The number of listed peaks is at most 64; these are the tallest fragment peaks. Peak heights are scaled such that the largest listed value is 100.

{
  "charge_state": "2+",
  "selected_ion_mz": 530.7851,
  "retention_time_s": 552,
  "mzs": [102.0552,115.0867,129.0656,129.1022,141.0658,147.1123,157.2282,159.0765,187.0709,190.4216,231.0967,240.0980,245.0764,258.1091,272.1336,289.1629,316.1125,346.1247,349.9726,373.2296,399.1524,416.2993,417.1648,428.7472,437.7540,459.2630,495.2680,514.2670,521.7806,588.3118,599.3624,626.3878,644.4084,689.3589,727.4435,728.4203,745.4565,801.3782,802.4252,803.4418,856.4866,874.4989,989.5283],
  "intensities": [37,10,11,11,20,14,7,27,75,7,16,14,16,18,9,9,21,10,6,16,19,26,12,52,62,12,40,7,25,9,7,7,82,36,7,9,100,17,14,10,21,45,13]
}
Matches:
- ADETIDRLK (confidence 99%)
Modifications: none | Chemical formula: C44H77N13O17 | Calculated mass: 1059.5560 Da | Mass error: -0.4 ppm | Matched intensity: 80% | Backbone bonds with an ion: 7 of 8 | Organism: Eubacterium maltosivorans | Order taken from the database: I5-D6
Fragment ions: 102.0552 imm E | 129.1022 y1-H2O | 147.1123 y1 | 159.0765 a2 | 187.0709 b2 | 231.0967 internal-ET | 245.0764 internal-DE | 272.1336 internal-DR | 316.1125 b3 | 346.1247 internal-DET | 373.2296 y6++ | 399.1524 b4-H2O | 416.2993 y3 | 417.1648 b4 | 428.7472 y7-H2O++ | 437.7540 y7++ | 495.2680 y8++ | 521.7806 precursor-H2O++ | 626.3878 y5-H2O | 644.4084 y5 | 727.4435 y6-H2O | 728.4203 y6-NH3 | 745.4565 y6 | 801.3782 b7 | 856.4866 y7-H2O | 874.4989 y7 | 989.5283 y8

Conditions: Biological source: Eubacterium maltosivorans. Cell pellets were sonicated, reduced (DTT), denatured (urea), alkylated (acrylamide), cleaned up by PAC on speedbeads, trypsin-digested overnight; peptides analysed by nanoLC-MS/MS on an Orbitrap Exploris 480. Protease for the digest: trypsin. How were the spectra acquired? On Orbitrap Exploris 480, using HCD.